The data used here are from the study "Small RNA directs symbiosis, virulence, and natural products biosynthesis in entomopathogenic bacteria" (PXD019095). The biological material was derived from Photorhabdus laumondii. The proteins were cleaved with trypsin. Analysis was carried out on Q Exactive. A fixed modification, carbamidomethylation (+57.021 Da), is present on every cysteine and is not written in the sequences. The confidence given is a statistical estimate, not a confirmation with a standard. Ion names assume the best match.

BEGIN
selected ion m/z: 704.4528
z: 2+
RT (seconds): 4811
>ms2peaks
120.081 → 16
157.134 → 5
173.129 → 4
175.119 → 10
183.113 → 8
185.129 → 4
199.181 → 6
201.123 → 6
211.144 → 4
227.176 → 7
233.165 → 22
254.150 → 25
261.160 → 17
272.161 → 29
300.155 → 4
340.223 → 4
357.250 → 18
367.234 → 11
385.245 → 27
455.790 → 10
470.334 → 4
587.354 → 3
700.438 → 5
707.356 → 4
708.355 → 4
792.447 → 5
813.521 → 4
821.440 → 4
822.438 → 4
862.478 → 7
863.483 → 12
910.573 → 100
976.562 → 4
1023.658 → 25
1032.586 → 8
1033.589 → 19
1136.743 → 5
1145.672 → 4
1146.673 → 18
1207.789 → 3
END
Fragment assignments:
175.119 → y(1) +R
587.354 → y(5)
700.438 → y(6) +I
813.521 → y(7) +L
910.573 → y(8) +P
455.790 → y(8)²⁺
1023.658 → y(9) +L
1136.743 → y(10) +I
1207.789 → y(11) +A
201.123 → b(2) +LS
272.161 → b(3) +A
385.245 → b(4) +I
183.113 → b(2)-H2O
254.150 → b(3)-H2O
367.234 → b(4)-H2O
173.129 → a(2)
357.250 → a(4)
157.134 → internal-AI-CO
185.129 → internal-AI
199.181 → internal-IL-CO
211.144 → internal-LP
227.176 → internal-IL
Suggested sequence: LSAILPLIELAVR
How sure: confident, 99%
Competing matches: n/a
Modified residues: none | Matched intensity: 67% | Backbone bonds with an ion: 8 of 12 | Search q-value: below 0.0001 | Source protein: Helix-turn-helix transcriptional regulator (GPY51_15660, A0A6L9JRB8) | Position in protein: 137-149 | Organism: Photorhabdus laumondii | Residues the ladder does not order: L1-S2, E9-V12